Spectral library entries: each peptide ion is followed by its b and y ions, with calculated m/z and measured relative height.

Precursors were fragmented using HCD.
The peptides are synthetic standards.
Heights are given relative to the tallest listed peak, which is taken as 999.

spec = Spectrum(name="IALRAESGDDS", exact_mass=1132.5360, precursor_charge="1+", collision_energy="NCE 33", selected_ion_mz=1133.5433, moz=np.array([185.128,298.213,454.314,525.351,654.393,741.425,836.338,913.474,949.422,1028.501]), abundance=np.array([140,40,230,40,200,30,30,759,50,999]), ion=["b2+","b3+","b4+","b5+","b6+","b7+","y8+","b9+","y9+","b10+"])

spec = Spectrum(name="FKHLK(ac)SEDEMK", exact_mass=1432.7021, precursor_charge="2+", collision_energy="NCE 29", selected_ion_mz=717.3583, moz=np.array([147.113,276.171,278.153,407.196,413.230,514.264,526.314,578.785,579.777,643.824,644.306,696.419,738.297,783.451,908.403,1021.487,1027.521,1156.563,1158.546,1287.604]), abundance=np.array([140,160,210,60,80,20,80,90,999,130,30,90,140,30,270,270,70,160,340,90]), ion=["y1+","b2+","y2+","y3+","b3+","b8++","b4+","b9++","y9++","y10++","b10++","b5+","y6+","b6+","y7+","y8+","b8+","b9+","y9+","b10+"])

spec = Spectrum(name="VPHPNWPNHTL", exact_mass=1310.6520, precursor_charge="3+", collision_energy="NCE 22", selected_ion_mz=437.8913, moz=np.array([132.102,197.128,233.150,273.145,291.156,334.187,366.185,370.208,384.195,484.251,489.743,540.262,545.283,558.273,581.304,606.799,731.362,978.479]), abundance=np.array([250,30,100,70,250,110,200,30,30,70,100,20,260,70,659,999,120,200]), ion=["y1+","b2+","y2+","b5++","y5++","b3+","b6++","y3+","y6++","y4+","y8++","b9++","b5+","y9++","y5+","y10++","b6+","y8+"])

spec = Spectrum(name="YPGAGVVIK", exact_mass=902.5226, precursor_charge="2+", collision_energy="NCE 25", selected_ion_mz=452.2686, moz=np.array([147.113,260.197,261.123,359.265,370.737,515.355,586.392,643.414,644.340,740.466]), abundance=np.array([40,20,60,10,999,30,20,240,20,140]), ion=["y1+","y2+","b2+","y3+","y8++","y5+","y6+","y7+","b7+","y8+"])

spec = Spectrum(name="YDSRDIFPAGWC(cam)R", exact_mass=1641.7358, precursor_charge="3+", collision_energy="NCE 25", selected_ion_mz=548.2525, moz=np.array([279.098,289.629,319.132,335.150,373.674,375.674,447.208,449.209,497.735,521.229,522.231,533.254,578.250,637.258,649.287,682.830,740.344,746.340,750.342,893.409,897.410]), abundance=np.array([20,10,20,20,999,30,50,60,80,60,10,30,360,40,250,50,30,769,350,10,639]), ion=["b2+","y4++","b5++","y2+","y6++","b6++","y7++","b7++","b8++","y3+","b4+","b9++","y4+","b5+","y5+","y11++","y12++","y6+","b6+","y7+","b7+"])

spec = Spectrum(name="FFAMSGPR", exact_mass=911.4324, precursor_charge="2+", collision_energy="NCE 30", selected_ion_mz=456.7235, moz=np.array([175.119,295.144,329.193,366.181,416.225,547.266,618.303,765.371]), abundance=np.array([10,190,50,70,170,240,999,190]), ion=["y1+","b2+","y3+","b3+","y4+","y5+","y6+","y7+"])

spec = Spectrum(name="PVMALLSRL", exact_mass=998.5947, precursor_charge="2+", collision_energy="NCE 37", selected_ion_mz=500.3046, moz=np.array([132.102,197.128,288.203,328.169,375.235,399.206,488.319,601.403,672.440,803.481,902.549]), abundance=np.array([10,460,20,100,120,50,210,200,400,999,310]), ion=["y1+","b2+","y2+","b3+","y3+","b4+","y4+","y5+","y6+","y7+","y8+"])

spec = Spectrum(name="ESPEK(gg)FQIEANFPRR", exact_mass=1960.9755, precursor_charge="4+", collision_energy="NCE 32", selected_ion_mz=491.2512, moz=np.array([175.119,214.640,217.082,288.174,345.196,380.714,428.273,445.236,501.778,507.276,550.290,565.807,582.641,639.341,685.315,689.384,760.421,824.931,889.464]), abundance=np.array([90,10,60,20,40,300,50,709,999,20,20,370,390,290,10,10,150,110,20]), ion=["y1+","y3++","b2+","y4++","y5++","y6++","y3+","y7++","y8++","y11+++","y12+++","y9++","y13+++","y10++","b5+","y5+","y6+","y12++","y7+"])

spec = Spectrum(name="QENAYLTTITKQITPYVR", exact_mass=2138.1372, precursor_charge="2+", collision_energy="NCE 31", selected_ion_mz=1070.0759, moz=np.array([175.119,258.108,274.187,372.151,443.188,534.303,606.252,635.351,719.336,748.435,767.454,848.985,876.494,884.504,941.525,1004.589,1105.636,1218.720,1319.768,1420.816,1533.900,1696.963]), abundance=np.array([330,330,50,280,470,739,330,569,180,330,70,150,559,60,150,420,999,370,529,819,410,90]), ion=["y1+","b2+","y2+","b3+","b4+","y4+","b5+","y5+","b6+","y6+","y13++","y14++","y7+","y15++","y16++","y8+","y9+","y10+","y11+","y12+","y13+","y14+"])

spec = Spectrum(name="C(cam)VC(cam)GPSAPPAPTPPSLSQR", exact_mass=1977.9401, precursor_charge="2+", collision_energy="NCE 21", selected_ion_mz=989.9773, moz=np.array([175.119,260.106,303.178,390.210,420.137,477.158,503.294,624.341,661.243,732.280,751.902,780.412,784.431,829.333,860.428,982.532,997.423,1150.621,1195.523,1247.674,1318.711,1502.796,1559.818,1589.745,1719.848]), abundance=np.array([40,20,20,70,70,50,20,200,40,679,30,60,300,30,140,240,150,60,140,999,40,40,40,20,10]), ion=["y1+","b2+","y2+","y3+","b3+","b4+","y4+","y12++","b6+","b7+","y15++","y16++","y7+","b8+","y17++","y9+","b10+","y11+","b12+","y12+","y13+","y15+","y16+","b16+","y17+"])